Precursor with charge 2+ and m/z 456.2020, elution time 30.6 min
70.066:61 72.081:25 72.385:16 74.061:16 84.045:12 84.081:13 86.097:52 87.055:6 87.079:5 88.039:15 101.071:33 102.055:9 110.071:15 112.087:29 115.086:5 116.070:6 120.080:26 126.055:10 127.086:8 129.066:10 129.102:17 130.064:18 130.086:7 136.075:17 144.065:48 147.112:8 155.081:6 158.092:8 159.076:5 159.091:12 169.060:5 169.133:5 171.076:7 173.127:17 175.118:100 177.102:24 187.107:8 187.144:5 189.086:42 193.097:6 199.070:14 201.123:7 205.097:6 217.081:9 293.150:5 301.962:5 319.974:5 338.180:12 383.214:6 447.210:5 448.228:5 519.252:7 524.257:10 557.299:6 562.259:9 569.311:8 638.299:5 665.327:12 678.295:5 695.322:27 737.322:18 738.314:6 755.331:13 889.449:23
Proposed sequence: DTGNWYR 0.99
Molecular formula: C40H54N12O13
Mass error: -4.3 ppm
Intensity explained: 34%
Backbone bonds with an ion: 5 of 6
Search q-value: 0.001
Species: Nitrospira moscoviensis
Precursor neutral mass: 910.389 Da
Interpreted peaks: 175.118 is y1 | 189.086 is a2 | 112.087 is imm R-NH3 | 695.322 is y5 | 136.075 is imm Y | 74.061 is imm T | 88.039 is a1 | 199.070 is b2-H2O | 338.180 is y2 | 159.091 is imm W | 524.257 is y3 | 217.081 is b2 | 158.092 is y1-NH3 | 87.055 is imm N | 638.299 is y4 | 678.295 is y5-NH3

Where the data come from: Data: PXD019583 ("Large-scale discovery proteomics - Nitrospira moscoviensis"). Sample from Nitrospira moscoviensis. Conditions of this sample: run type: fraction series; strain: M-1; genome: NZ_CP011801.1; material: cells; medium: NOB mineral salts medium with nitrite; setting: membrane bioreactor, steady state; extract: soluble protein fraction, high pH reversed-phase fractionated; fraction: high pH fraction 3. Cleavage enzyme: trypsin. What were the spectra measured on? Q Exactive.